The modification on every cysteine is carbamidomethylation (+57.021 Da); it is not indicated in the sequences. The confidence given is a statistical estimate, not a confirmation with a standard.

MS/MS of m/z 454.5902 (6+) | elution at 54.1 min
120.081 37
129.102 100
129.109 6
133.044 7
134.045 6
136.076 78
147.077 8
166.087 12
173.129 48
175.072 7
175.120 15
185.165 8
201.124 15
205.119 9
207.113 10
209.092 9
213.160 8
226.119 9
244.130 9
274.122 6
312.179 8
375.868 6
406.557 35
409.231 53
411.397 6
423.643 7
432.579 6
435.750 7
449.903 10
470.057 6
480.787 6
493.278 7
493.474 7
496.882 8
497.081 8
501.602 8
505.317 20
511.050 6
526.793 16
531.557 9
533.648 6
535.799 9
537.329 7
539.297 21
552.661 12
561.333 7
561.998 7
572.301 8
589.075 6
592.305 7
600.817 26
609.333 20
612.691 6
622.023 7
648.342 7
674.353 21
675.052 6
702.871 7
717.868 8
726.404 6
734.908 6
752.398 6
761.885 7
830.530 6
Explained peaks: 175.120: y1 +R, 312.179: y2 +H, 409.231: y3 +P, 205.119: y3^2, 572.301: y4 +Y, 600.817: y10^2, 674.353: y11^2 +F, 449.903: y11^3, 717.868: y12^2 +S, 244.130: b2 +DK, 480.787: b8^2, 537.329: b9^2 +L, 675.052: b18^3, 592.305: y10-NH3^2, 226.119: b2-H2O, 120.081: imm. F, 136.076: imm. Y
Peptide: DKKVLRGYLKSSFGLRSSQYPHR
Chance of being right: 99%
Mods: none | Share of listed intensity explained: 36% | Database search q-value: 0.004 | Protein: Large ribosomal subunit protein eL6 (LOC113503104, A0A7E5WJ27) | Protein's organism: Trichoplusia ni | Measured neutral mass: 2721.498 Da | Peptide ends: one end was not made by the enzyme

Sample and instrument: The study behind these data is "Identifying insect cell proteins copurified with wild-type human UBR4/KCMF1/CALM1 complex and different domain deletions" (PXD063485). The sample comes from Trichoplusia ni. Recorded for this sample: strain: High Five cells; material: purified recombinant human UBR4/KCMF1/CALM1 complex with copurified insect proteins; extract: HisTrap affinity and size-exclusion purification. The protease used was Asp-N. Measured on Orbitrap Exploris 480 (HCD).